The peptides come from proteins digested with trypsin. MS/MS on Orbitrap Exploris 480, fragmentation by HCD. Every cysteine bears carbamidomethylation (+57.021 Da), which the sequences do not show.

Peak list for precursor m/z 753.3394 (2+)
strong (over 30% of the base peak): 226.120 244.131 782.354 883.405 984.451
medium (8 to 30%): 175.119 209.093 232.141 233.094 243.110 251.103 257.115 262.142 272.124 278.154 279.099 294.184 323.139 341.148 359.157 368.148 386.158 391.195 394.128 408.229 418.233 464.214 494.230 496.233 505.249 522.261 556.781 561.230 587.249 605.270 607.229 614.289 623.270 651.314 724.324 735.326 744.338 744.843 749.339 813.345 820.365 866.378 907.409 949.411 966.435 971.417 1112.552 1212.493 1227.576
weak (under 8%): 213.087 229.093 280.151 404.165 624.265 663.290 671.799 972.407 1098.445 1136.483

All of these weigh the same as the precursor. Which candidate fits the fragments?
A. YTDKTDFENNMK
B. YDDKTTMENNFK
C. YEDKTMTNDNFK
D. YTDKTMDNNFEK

The peptide is YDDKTTMENNFK (B). In terms of matched b and y ions, the counts are 4 for A, 17 for B, 5 for C and 2 for D.

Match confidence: very strong, 99%
Fragment matches:
  294.184 y2
  408.229 y3
  651.314 y5
  782.354 y6
  883.405 y7
  984.451 y8
  1112.552 y9
  556.781 y9(2+)
  1227.576 y10
  614.289 y10(2+)
  671.799 y11(2+)
  279.099 b2
  394.128 b3
  623.270 b5
  724.324 b6
  1098.445 b9
  1212.493 b10
  391.195 y3-NH3
  505.249 y4-NH3
  866.378 y7-NH3
  966.435 y8-H2O
  663.290 y11-NH3(2+)
  605.270 b5-H2O
  251.103 a2
  744.338 parent-H2O(2+)
  229.093 NN internal
  244.131 DK internal
  359.157 DDK internal